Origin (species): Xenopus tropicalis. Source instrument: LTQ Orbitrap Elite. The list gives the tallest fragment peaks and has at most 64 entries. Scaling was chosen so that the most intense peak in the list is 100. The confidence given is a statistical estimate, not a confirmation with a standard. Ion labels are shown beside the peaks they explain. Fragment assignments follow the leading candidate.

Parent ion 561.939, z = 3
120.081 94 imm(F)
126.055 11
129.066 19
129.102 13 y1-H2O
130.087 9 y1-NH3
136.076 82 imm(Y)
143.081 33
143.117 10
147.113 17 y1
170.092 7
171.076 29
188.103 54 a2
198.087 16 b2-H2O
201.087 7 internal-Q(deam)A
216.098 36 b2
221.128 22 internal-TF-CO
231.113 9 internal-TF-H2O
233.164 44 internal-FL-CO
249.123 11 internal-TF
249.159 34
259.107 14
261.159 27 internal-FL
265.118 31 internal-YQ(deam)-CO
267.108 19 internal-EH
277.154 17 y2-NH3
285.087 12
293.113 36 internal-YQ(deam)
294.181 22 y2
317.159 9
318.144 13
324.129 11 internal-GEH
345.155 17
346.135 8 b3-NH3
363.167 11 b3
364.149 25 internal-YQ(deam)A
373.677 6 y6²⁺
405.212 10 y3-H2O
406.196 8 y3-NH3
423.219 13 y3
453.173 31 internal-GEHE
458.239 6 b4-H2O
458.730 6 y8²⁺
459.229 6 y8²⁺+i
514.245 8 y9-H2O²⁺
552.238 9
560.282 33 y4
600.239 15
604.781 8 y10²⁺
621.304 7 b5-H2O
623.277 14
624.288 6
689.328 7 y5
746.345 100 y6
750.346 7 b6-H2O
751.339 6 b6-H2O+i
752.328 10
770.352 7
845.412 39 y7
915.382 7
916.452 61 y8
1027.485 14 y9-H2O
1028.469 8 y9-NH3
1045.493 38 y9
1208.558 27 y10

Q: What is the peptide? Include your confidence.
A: NTFLYQ(deam)AVGEHEFK
How sure: 99%

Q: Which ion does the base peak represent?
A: The ion y6 accounts for m/z 746.345: the last 6 residues (GEHEFK), charge 1+.